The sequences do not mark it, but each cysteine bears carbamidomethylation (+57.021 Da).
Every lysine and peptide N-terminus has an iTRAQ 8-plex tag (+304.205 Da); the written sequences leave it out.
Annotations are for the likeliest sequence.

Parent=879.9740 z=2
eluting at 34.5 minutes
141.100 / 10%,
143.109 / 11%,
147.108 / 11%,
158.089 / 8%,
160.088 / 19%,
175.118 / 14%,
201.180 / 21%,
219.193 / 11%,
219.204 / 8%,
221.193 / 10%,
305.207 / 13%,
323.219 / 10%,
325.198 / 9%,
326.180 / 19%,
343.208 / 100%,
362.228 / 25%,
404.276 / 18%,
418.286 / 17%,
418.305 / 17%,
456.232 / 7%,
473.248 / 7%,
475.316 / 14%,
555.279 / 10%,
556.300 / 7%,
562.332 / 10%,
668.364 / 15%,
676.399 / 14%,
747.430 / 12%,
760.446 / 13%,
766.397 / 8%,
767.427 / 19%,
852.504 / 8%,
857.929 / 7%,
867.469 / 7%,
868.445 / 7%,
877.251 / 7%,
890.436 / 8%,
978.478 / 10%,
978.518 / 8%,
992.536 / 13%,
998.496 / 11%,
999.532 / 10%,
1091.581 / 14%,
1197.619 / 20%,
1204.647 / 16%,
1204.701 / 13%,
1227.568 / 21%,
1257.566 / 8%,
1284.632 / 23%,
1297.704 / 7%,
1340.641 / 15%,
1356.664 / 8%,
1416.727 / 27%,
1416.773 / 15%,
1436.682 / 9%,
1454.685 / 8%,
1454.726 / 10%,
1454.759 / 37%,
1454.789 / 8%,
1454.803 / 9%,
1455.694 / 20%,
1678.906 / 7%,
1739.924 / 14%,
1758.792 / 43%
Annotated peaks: {"343.208": "y3", "1416.727": "b11", "362.228": "b1", "1284.632": "y12", "1197.619": "y11", "326.180": "y3-NH3", "1204.647": "b9", "668.364": "y6", "175.118": "y1", "475.316": "b2", "676.399": "b4", "1091.581": "b8", "747.430": "b5", "555.279": "y5", "325.198": "y3-H2O", "852.504": "y8", "890.436": "b6-NH3"}
ID: GLSNACALLPDPAR
Match confidence: 99%
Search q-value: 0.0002 | Organism: Mus musculus | Precursor neutral mass: 1757.933 Da | Residues the ladder does not order: A7-L8, P10-D11, P12-A13

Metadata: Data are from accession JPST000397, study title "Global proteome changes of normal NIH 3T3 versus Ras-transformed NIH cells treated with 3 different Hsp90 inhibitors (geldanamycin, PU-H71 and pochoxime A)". This sample is of Mus musculus origin. Conditions of this sample: material: cultured fibroblast cells; time: 24 h treatment; medium: DMEM with 10% fetal bovine serum; mixed in run: normal NIH-3T3 and Ras-transformed NIH-3T3 cells treated with vehicle (DMSO), geldanamycin, PU-H71 or pochoxime A. Digestion protease: trypsin. What were the spectra measured on? TripleTOF 5600.